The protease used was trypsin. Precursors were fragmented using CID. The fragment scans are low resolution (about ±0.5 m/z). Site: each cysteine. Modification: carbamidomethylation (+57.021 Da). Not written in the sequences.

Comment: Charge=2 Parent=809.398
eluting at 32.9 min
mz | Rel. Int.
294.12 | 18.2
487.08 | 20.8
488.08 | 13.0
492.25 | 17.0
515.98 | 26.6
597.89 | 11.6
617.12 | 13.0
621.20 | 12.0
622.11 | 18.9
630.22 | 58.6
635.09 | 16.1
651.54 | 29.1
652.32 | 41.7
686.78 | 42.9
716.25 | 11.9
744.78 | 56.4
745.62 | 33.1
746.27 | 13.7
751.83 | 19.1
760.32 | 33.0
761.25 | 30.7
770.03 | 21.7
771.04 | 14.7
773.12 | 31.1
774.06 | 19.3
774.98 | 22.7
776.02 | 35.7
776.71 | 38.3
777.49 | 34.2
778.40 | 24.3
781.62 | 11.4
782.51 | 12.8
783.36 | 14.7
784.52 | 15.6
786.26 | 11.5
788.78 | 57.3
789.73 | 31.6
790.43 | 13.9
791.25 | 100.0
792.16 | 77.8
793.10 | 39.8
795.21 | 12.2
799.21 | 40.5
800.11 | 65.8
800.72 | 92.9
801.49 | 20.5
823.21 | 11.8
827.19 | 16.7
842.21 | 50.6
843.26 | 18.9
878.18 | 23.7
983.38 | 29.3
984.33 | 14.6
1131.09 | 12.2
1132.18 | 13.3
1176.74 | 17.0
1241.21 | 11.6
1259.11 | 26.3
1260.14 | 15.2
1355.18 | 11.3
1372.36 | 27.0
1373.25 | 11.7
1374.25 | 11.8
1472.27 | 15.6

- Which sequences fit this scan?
  EGEGFDRPNEGAIVK, 0.99

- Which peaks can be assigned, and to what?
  [(487.08, "y5"), (827.19, "y8"), (983.38, "y9"), (652.32, "y12++"), (716.25, "y13++"), (744.78, "y14++"), (635.09, "b6"), (791.25, "b7"), (630.22, "b12++"), (1372.36, "b13"), (686.78, "b13++"), (617.12, "b6-H2O"), (773.12, "b7-H2O"), (1241.21, "b12-H2O"), (800.11, "precursor-H2O++"), (774.06, "b7-H2O M+1"), (1373.25, "b13 M+1")]

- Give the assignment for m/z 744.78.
  The ion observed at m/z 744.78 is y14++. It represents the last 14 residues (GEGFDRPNEGAIVK), charge 2+.

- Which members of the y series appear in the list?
  y5, y8, y9, y12, y13 and y14.

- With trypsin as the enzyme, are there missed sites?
  It has none.